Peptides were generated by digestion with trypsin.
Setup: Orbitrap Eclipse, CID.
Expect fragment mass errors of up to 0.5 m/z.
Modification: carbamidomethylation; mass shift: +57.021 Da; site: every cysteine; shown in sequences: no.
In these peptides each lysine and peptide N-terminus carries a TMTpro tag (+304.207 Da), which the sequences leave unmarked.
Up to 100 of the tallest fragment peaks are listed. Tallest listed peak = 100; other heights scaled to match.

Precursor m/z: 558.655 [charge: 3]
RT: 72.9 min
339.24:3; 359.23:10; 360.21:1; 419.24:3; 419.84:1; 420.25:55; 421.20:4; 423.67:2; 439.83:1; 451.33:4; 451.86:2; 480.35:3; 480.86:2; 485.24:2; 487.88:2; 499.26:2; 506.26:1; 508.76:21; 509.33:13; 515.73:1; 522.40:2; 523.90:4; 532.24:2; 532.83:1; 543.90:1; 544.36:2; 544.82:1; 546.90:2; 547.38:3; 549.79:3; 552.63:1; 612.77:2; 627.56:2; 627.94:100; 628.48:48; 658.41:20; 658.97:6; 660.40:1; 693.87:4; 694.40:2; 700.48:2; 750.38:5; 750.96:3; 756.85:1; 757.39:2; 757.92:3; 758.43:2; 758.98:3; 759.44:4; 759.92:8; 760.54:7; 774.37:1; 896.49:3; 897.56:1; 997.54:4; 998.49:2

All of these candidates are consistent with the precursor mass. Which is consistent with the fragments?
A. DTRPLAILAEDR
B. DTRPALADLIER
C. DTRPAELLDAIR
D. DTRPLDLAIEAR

Option C: DTRPAELLDAIR. Count the b and y ions that match: 9 for A, 9 for B, 14 for C and 8 for D.

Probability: 99%
Peak identities:
m/z 339.24: b3(2+)
m/z 359.23: y3
m/z 360.21: y3 13C
m/z 420.25: b1
m/z 421.20: b1 13C
m/z 627.94: y11(2+)
m/z 658.41: b9(2+)
m/z 693.87: b10(2+)
m/z 750.38: b11(2+)
m/z 757.39: b4-NH3
m/z 997.54: y9
m/z 998.49: y9 13C